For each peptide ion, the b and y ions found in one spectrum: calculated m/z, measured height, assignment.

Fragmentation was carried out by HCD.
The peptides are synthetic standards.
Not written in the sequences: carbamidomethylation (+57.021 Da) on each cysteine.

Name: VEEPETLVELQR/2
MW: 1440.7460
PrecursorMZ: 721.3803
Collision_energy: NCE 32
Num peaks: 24
175.1190 10 y1
229.1183 95 b2
303.1775 10 y2
358.1609 15 b3
379.2320 1 y6++
416.2616 21 y3
429.7558 1 y7++
455.2137 1 b4
494.2771 1 y8++
542.8035 46 y9++
545.3042 49 y4
584.2562 1 b5
607.3248 1 y10++
644.3726 61 y5
685.3039 1 b6
757.4567 31 y6
798.3880 1 b7
858.5043 47 y7
897.4564 1 b8
987.5469 21 y8
1026.4990 1 b9
1084.5997 100 y9
1213.6423 20 y10
1342.6849 3 y11

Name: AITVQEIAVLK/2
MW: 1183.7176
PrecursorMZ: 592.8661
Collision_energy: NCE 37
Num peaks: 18
147.1128 30 y1
185.1284 100 b2
260.1969 47 y2
272.1969 1 y5++
286.1761 44 b3
359.2653 31 y3
385.2445 7 b4
400.7475 3 y7++
430.3024 50 y4
450.2816 3 y8++
513.3031 11 b5
543.3865 31 y5
642.3457 20 b6
672.4291 32 y6
755.4298 1 b7
800.4876 62 y7
899.5560 22 y8
1000.6037 39 y9

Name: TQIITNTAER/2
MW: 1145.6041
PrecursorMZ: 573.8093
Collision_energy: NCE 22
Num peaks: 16
175.1190 2 y1
230.1135 95 b2
304.1616 2 y2
343.1976 47 b3
375.1987 2 y3
456.2816 16 b4
459.2562 4 y8++
476.2463 3 y4
523.2855 4 y9++
557.3293 4 b5
590.2892 11 y5
691.3369 47 y6
772.4199 1 b7
804.4210 71 y7
917.5051 100 y8
972.4996 1 b9

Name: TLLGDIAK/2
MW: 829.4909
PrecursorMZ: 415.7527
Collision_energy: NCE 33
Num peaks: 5
147.1128 9 y1
215.1390 50 b2
503.2824 8 y5
616.3665 100 y6
729.4505 8 y7

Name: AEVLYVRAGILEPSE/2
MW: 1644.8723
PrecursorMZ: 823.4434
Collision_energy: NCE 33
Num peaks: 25
148.0604 4 y1
201.0870 27 b2
235.0925 34 y2
300.1554 22 b3
332.1452 100 y3
413.2395 5 b4
461.1878 3 y4
480.2691 1 b9++
536.8111 1 b10++
574.2719 1 y5
576.3028 2 b5
675.3712 1 b6
815.4146 1 y8
831.4723 4 b7
902.5094 6 b8
959.5309 4 b9
971.5156 6 y9
1070.5841 9 y10
1072.6150 9 b10
1185.6990 12 b11
1233.6473 13 y11
1314.7416 53 b12
1346.7314 7 y12
1445.7998 2 y13
1498.8264 1 b14

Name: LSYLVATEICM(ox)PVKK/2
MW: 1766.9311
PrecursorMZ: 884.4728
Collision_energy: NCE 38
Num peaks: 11
147.1128 17 y1
201.1234 24 b2
275.2078 27 y2
364.1867 100 b3
471.3289 82 y4
477.2708 20 b4
778.3950 16 y6
891.4791 9 y7
1020.5217 7 y8
1121.5693 19 y9
1192.6064 25 y10

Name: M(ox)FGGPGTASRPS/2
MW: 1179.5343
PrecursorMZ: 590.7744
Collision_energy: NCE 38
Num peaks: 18
106.0499 1 y1
203.1026 13 y2
295.1111 51 b2
352.1326 28 b3
359.2037 5 y3
386.7010 19 y8++
409.1540 6 b4
415.2118 2 y9++
446.2358 20 y4
517.2729 36 y5
563.2283 1 b6
618.3206 20 y6
675.3420 31 y7
772.3948 66 y8
829.4163 47 y9
886.4377 100 y10
978.4462 1 b10
1033.5061 16 y11

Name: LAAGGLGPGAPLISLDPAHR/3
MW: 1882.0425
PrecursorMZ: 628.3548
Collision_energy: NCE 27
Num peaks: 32
175.1190 8 y1
185.1284 46 b2
240.6375 7 y4++
256.1656 11 b3
298.1510 3 y5++
313.1870 8 b4
370.2085 19 b5
383.2150 7 y3
398.2090 8 y7++
454.7511 8 y8++
480.2677 60 y4
483.2926 16 b6
540.3140 4 b7
559.8195 38 y10++
595.2947 24 y5
623.8488 12 y12++
637.3668 4 b8
672.3751 76 y13++
694.3882 6 b9
700.8859 100 y14++
708.3787 29 y6
757.4279 17 y15++
765.4254 21 b10
785.9387 16 y16++
795.4108 42 y7
814.4493 36 y17++
849.9680 38 y18++
885.4865 14 y19++
908.4948 17 y8
975.5622 13 b12
1021.5789 5 y9
1118.6317 32 y10

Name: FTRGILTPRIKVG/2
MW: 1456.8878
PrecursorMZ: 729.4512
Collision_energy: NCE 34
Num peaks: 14
249.1234 32 b2
303.2027 30 y3
405.2245 52 b3
521.8115 54 b9++
605.3931 32 y11++
642.4009 84 b11++
655.9170 28 y12++
669.4406 76 y6
688.4141 33 b6
691.9352 65 b12++
770.4883 43 y7
789.4617 57 b7
883.5724 89 y8
1053.6779 100 y10

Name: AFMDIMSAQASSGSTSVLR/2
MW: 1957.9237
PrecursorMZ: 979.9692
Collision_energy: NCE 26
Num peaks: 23
175.1190 18 y1
219.1128 19 b2
288.2030 19 y2
387.2714 5 y3
447.2380 5 y9++
465.1802 47 b4
474.3035 13 y4
575.3511 6 y5
578.2643 51 b5
709.3048 23 b6
719.4046 30 y7
796.3368 14 b7
806.4366 41 y8
867.3739 20 b8
893.4687 85 y9
964.5058 84 y10
995.4325 13 b9
1066.4696 27 b10
1092.5643 75 y11
1163.6014 46 y12
1250.6335 100 y13
1381.6740 74 y14
1494.7581 7 y15